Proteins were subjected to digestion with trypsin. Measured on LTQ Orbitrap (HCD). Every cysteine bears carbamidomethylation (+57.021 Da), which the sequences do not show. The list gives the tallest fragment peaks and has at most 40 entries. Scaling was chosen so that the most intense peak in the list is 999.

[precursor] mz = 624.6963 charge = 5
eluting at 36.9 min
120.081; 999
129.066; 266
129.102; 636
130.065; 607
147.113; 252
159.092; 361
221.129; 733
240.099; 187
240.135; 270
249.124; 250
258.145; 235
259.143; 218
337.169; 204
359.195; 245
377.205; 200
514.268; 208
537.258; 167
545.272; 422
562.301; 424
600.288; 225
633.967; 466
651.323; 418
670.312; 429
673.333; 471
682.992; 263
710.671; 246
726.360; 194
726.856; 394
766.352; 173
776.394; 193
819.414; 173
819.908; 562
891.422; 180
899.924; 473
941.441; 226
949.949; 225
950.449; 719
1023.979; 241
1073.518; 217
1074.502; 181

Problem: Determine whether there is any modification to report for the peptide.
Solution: Yes. Mods: deamidation on N21.

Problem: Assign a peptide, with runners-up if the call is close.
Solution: KETWQQGNTFTCSVLHEGLHN[Deamidated]HHTEK
Chance of being right: 0.98
Not ruled out: n/a

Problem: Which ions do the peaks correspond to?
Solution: imm F at 120.081 | y1-H2O at 129.102 | y1 at 147.113 | imm W at 159.092 | b2-H2O at 240.135 | y4-NH3^2 at 249.124 | b2 at 258.145 | b5^2 at 337.169 | b3 at 359.195 | y3 at 377.205 | y4 at 514.268 | b9^2 at 537.258 | b4 at 545.272 | y15^3 at 600.288 | y16^3 at 633.967 | y5 at 651.323 | y11^2 at 670.312 | b5 at 673.333 | b17^3 at 682.992 | y12^2 at 726.856 | y6 at 766.352 | y13^2 at 776.394 | y14^2 at 819.908 | y15-NH3^2 at 891.422 | y15^2 at 899.924 | y16-H2O^2 at 941.441 | y16^2 at 950.449 | b17^2 at 1023.979 | b9 at 1073.518 | y18^2 at 1074.502

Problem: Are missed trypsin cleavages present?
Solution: 1 left uncut: after K1.

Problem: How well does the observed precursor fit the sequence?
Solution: The calculated m/z comes out at 624.6936, for an error of +4.4 ppm.

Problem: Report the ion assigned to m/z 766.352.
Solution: m/z 766.352 is y6: the last 6 residues (NHHTEK), charge 1+.